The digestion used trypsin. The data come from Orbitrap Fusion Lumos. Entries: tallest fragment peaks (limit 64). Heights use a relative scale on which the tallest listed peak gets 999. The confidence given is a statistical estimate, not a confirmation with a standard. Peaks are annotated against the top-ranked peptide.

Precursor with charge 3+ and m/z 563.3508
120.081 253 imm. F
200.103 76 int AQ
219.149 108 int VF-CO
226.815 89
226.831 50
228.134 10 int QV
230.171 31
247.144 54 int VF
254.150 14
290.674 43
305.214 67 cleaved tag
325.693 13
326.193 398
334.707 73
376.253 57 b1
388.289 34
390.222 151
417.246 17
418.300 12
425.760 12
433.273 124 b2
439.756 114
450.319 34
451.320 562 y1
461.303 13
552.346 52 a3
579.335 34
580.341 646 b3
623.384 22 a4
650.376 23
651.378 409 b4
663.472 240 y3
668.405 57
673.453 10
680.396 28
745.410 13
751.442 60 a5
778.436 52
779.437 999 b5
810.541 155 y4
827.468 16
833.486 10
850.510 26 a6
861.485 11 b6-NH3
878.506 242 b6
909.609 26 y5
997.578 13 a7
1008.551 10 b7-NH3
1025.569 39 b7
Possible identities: {"(tmtpro)-AGFAQVFVLK(tmtpro)": "99%"}
Mods: a TMTpro tag on the N-terminus and a TMTpro tag on K10
Error: -0.7 ppm
Share of listed intensity explained: 76%
Observed mass: 1687.031 Da